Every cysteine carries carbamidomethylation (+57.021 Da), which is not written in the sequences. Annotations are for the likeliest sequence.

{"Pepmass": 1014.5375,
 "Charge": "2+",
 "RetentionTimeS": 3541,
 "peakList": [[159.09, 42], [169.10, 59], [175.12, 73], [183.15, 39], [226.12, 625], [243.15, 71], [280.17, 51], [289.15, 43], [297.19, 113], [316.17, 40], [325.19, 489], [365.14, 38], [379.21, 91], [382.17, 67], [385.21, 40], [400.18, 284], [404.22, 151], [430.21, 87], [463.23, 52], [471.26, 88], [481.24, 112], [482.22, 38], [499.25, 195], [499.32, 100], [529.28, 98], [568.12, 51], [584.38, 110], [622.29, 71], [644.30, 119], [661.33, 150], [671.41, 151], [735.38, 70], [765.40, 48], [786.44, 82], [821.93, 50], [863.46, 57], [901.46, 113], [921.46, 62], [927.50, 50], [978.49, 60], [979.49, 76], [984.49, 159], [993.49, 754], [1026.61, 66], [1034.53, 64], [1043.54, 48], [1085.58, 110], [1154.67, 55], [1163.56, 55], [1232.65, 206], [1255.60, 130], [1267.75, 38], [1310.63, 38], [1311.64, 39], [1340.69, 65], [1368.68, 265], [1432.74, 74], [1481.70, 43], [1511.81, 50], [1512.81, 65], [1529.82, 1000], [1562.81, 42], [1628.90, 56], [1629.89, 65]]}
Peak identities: 584.38 (y5), 671.41 (y6), 786.44 (y7), 901.46 (y8), 1085.58 (y10), 1232.65 (y11), 1529.82 (y14), 1628.90 (y15), 927.50 (y17++), 400.18 (b4), 499.25 (b5), 1511.81 (y14-H2O), 382.17 (b4-H2O), 481.24 (b5-H2O), 471.26 (a5), 325.19 (int PQV), 1512.81 (y14-H2O 13C), 1629.89 (y15 13C)
Proposed peptide: SSPQVPTVFAIDDSPLNLK [0.99]
Theoretical neutral mass: 2027.0575 Da
Precursor error: +1.4 ppm
Share of listed intensity explained: 42%
Backbone bonds with an ion: 9 of 18
Species: Synechocystis sp.
Probably mixed in: WGDSTGNFNQWIQDGFR (2+, m/z 1014.45): 175.12 (y1), 379.21 (y3), 622.29 (y5), 735.38 (y6), 921.46 (y7), 1163.56 (y9), 1310.63 (y10), 1481.70 (y12)

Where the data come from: In terms of species, the sample is from Synechocystis sp. PCC 6803 substr. GT-I. Recorded for this sample: strain: PCC 6803 substrain GT-I; material: cells; medium: BG-11; setting: turbidostat photobioreactor, artificial day-night light regime, 7% CO2. Digestion enzyme: trypsin. Peptides were fragmented with HCD and the spectra were recorded on Q Exactive HF.